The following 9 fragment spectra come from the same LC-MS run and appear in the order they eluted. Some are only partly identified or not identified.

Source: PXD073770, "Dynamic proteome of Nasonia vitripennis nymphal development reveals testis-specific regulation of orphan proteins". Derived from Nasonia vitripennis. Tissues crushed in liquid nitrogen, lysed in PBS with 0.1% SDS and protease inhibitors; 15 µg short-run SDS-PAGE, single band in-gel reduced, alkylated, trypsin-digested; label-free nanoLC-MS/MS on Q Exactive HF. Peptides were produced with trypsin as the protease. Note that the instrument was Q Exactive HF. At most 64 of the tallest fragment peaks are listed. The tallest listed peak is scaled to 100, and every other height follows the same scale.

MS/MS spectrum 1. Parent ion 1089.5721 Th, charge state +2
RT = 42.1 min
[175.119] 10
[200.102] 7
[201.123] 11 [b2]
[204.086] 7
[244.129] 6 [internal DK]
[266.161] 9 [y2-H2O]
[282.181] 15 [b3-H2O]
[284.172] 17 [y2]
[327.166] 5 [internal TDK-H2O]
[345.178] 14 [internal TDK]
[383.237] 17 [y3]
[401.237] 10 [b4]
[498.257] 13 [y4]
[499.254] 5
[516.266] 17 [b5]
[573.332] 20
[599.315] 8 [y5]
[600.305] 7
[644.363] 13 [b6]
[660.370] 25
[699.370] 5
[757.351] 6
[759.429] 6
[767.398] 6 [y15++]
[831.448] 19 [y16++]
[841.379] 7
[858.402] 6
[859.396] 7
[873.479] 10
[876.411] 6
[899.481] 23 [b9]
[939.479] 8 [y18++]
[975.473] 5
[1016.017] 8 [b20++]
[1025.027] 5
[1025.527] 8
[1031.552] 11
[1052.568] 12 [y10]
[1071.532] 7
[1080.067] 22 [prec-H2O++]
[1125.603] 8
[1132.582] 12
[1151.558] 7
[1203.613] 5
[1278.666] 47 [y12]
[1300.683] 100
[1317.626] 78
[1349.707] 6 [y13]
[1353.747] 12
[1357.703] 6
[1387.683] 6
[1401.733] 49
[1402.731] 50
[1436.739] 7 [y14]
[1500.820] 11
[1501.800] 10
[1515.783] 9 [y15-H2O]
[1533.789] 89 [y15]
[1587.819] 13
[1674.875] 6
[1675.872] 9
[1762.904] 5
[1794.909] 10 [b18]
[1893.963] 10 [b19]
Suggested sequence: VTVTDKPSAPEGPLSVTDVHK selected as M+1
Reliability: 0.99
Elemental formula: C95H157N25O33; Intensity explained: 44%; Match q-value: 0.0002

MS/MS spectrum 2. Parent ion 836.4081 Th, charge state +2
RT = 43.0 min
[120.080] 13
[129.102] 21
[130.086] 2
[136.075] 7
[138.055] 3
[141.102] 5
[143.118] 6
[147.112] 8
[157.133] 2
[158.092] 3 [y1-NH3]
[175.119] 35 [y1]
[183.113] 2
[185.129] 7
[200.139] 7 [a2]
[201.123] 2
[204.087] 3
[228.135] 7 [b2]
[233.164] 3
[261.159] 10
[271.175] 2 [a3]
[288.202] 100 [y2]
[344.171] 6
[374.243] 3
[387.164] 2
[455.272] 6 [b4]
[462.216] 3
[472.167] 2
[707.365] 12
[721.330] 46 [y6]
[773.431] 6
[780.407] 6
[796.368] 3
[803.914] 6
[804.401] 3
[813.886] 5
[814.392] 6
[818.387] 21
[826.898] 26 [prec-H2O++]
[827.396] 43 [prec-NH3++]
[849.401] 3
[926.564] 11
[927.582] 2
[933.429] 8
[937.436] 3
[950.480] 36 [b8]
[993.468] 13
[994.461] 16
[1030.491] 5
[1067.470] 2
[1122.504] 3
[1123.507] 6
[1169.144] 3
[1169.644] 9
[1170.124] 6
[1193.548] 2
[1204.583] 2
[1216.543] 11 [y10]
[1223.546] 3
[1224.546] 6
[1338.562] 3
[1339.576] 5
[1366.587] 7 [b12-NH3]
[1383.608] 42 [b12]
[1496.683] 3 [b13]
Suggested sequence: QVARPWPDGTC(+57.02)DLR selected as M+1
Reliability: 0.70
Other possibilities: something unlisted (0.30)

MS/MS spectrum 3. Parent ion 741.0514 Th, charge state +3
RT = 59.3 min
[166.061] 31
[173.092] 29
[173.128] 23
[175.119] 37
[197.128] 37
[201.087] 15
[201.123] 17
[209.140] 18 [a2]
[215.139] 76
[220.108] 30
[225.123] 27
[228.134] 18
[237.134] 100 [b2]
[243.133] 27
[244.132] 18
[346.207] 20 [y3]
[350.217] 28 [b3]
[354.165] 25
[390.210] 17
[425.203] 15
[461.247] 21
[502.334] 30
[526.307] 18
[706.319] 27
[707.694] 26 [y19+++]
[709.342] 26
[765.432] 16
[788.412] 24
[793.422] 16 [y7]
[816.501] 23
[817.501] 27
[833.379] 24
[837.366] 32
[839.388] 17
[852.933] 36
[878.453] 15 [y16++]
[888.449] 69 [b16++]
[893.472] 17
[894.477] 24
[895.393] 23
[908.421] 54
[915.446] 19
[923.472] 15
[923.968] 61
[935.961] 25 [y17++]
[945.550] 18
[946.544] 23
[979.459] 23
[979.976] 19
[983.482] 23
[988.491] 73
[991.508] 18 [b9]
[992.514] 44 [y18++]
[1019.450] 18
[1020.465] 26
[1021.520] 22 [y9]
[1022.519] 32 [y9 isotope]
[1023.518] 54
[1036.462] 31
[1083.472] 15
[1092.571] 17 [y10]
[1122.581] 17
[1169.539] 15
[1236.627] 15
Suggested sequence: VHLDIQVGEHAIDYANVAQK selected as M+1
Reliability: 0.90
Elemental formula: C98H154N28O31; Intensity explained: 25%; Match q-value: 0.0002

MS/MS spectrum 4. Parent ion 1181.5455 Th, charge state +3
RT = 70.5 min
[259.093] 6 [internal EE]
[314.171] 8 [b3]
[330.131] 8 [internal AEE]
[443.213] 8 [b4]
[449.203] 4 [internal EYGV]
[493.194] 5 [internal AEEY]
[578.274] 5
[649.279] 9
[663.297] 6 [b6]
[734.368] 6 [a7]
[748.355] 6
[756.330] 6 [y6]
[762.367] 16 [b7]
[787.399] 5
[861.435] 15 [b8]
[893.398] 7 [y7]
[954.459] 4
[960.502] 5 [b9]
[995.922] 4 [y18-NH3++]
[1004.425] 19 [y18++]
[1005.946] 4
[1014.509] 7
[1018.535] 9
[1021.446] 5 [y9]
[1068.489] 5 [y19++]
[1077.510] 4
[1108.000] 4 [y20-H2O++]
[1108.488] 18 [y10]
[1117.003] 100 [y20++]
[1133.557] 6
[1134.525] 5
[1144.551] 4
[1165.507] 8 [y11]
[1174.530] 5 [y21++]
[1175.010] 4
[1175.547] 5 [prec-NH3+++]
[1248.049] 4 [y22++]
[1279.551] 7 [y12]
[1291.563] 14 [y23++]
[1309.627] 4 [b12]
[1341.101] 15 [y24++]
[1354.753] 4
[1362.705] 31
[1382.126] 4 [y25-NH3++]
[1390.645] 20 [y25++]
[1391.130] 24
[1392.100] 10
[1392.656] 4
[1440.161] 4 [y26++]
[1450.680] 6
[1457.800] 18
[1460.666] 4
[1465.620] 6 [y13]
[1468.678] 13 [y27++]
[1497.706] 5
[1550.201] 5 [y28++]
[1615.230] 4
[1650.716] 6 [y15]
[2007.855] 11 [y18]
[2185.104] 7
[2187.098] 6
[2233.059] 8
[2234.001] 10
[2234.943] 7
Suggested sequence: IAEEYGVVVSFDPKPMEGQWNGSGAHC(+57.02)NFSTK selected as M+1
Reliability: 0.99
Elemental formula: C156H229N41O50S2; Intensity explained: 64%; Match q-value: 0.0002

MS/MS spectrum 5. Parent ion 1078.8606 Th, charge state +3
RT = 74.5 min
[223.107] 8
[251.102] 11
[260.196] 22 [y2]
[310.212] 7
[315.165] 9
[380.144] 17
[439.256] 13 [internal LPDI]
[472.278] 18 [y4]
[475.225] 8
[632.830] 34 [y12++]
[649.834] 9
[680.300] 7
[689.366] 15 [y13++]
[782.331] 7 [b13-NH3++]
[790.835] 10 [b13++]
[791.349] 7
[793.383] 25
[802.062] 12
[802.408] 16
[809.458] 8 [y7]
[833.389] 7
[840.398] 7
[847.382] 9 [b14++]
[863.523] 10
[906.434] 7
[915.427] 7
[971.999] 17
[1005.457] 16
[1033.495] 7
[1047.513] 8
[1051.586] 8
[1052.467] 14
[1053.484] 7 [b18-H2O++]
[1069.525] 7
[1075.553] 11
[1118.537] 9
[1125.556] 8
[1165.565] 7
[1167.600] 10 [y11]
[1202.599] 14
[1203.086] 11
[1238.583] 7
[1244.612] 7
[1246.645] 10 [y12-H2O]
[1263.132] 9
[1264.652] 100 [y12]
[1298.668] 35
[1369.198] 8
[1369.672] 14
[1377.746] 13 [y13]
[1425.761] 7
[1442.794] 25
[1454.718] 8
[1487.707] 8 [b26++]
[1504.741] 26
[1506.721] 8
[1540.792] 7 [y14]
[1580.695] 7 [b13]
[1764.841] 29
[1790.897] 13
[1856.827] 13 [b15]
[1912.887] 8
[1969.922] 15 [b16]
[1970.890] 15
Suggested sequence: VNQDNC(+57.02)QIQHLDDLYLPGDSVSHLPDIK selected as M+1
Reliability: 0.90
Elemental formula: C139H217N39O48S; Intensity explained: 38%; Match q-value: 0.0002

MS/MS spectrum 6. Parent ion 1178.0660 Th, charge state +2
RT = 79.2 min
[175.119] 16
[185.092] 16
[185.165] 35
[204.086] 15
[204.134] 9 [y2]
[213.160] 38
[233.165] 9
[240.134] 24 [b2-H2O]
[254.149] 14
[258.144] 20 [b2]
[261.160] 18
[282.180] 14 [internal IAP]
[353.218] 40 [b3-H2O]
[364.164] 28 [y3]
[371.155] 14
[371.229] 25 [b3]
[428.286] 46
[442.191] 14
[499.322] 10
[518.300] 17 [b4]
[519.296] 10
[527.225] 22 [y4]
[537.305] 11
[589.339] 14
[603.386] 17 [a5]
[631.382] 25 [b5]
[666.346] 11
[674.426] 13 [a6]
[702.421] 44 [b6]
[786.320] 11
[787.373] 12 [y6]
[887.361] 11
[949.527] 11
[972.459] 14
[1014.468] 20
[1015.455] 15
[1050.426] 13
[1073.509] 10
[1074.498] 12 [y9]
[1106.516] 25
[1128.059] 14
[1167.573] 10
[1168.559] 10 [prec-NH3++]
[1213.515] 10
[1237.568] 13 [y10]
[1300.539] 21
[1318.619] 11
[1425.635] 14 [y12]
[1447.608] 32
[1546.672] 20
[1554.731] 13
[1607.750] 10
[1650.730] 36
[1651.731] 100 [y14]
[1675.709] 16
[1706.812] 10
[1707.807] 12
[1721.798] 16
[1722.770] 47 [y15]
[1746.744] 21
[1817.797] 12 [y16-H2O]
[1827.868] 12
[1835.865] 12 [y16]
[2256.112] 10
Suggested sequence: KELFIAPEGMYTGQ(+0.98)FLYC(+57.02)GK selected as M+2
Reliability: 0.80
Other possibilities: KELFIAPEGMYTGQFLYC(+57.02)GK selected as M+3 (0.10)

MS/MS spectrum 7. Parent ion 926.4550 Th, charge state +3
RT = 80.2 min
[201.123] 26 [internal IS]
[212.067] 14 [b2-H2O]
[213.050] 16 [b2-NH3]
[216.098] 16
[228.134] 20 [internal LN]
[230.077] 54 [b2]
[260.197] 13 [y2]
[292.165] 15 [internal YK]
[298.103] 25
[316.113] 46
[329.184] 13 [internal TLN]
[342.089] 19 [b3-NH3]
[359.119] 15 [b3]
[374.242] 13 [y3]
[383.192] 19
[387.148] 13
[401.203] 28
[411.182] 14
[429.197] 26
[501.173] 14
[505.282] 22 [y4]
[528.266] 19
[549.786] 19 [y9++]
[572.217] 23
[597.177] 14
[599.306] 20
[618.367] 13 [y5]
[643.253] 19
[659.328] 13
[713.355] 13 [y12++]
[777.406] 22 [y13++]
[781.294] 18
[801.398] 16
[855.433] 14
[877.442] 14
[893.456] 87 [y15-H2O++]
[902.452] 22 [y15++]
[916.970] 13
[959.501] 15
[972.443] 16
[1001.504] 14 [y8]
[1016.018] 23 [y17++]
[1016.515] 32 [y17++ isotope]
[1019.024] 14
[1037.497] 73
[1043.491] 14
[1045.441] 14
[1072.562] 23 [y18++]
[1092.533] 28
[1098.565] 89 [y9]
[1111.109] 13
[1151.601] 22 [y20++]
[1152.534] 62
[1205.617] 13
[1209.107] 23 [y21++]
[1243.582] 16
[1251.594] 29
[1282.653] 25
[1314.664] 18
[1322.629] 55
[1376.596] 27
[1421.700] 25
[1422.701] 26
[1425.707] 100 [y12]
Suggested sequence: DNEDGTLNISYKPTEPGYYIMNLK selected as M+2
Reliability: 0.90
Elemental formula: C123H187N29O42S; Intensity explained: 46%; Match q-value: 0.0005

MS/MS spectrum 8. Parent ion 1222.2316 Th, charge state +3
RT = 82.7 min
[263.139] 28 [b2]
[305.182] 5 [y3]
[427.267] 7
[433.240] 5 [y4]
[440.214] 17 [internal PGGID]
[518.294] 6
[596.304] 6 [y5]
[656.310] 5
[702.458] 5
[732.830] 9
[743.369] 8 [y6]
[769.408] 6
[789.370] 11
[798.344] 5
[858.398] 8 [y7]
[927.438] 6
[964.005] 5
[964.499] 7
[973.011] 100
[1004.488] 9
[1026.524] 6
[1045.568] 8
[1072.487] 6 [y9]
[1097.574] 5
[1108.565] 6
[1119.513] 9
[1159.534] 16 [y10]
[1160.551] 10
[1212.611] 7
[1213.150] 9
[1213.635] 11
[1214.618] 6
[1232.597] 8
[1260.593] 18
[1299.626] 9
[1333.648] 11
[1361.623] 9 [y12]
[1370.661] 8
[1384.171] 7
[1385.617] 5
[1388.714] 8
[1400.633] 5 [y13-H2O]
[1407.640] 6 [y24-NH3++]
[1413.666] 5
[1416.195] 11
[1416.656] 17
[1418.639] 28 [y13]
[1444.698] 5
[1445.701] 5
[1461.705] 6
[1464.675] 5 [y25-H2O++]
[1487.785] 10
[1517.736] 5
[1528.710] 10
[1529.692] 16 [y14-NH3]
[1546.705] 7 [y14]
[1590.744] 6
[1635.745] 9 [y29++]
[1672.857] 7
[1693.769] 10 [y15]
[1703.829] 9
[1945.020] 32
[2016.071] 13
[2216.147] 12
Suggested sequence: YVMPGGIDPHTHFEFELFQGTTSVDDFYQGTK selected as M+1
Reliability: 0.90
Elemental formula: C168H235N39O52S; Intensity explained: 29%; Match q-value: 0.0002

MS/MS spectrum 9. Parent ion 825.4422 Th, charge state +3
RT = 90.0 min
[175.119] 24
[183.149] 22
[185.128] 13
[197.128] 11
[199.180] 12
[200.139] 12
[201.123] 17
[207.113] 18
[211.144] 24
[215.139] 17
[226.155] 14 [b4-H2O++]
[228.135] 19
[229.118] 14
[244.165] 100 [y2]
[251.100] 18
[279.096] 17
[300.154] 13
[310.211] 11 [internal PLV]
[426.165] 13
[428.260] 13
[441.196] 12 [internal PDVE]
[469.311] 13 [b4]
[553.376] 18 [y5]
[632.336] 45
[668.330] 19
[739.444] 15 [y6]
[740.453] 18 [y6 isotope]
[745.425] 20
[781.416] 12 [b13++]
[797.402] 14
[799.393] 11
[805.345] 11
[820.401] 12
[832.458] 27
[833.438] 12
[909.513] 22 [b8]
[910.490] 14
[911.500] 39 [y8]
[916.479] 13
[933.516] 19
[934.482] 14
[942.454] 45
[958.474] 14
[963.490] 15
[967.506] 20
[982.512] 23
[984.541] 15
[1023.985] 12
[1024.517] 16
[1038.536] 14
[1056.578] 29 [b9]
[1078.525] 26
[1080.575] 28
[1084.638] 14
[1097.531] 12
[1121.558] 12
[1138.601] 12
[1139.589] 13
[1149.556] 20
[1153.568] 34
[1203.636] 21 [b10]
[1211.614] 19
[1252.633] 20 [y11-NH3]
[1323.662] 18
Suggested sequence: KINLPDVEFFMNLGDWPLVPK selected as M+2
Reliability: 0.90
Elemental formula: C118H178N26O30S; Intensity explained: 28%; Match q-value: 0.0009